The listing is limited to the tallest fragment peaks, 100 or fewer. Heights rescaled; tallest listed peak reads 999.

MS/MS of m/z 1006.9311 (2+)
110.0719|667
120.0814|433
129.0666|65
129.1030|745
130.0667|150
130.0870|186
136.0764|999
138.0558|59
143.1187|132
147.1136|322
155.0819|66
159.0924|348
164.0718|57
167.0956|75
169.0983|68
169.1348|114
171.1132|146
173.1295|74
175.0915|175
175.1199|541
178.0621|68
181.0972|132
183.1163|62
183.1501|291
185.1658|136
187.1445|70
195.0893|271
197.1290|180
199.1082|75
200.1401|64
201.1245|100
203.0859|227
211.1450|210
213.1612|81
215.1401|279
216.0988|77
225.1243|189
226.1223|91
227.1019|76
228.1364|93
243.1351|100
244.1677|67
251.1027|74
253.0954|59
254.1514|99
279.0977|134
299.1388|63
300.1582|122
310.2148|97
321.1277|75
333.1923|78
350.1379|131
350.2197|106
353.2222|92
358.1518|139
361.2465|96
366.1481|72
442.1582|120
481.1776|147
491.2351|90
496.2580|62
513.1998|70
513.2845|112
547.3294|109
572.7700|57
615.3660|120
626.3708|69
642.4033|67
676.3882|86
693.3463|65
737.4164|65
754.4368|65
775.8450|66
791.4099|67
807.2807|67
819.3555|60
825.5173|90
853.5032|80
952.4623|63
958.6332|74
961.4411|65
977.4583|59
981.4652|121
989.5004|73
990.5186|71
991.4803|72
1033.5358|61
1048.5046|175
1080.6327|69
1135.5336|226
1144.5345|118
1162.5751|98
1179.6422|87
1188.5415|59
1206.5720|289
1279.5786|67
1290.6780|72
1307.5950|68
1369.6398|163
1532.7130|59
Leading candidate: MAYDYYASGAEDEWTLK - 99%
PTMs: none | Formula: C91H125N19O31S | Share of listed intensity explained: 34% | Cleavages seen: 11 of 16
Ions assigned: imm Y 136.0764 | y1-H2O 129.1030 | imm W 159.0924 | y1 147.1136 | y11 1206.5720 | b2 203.0859 | y10 1135.5336 | y1-NH3 130.0870 | a2 175.0915 | y9 1048.5046 | y12 1369.6398 | b4 481.1776 | AYD internal 350.1379 | y4 547.3294 | y3 361.2465 | ASG internal 216.0988 | b3 366.1481 | y8 991.4803 | AYDY internal 513.1998 | y13 1532.7130

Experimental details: Cleavage enzyme: trypsin. Fragmentation: HCD.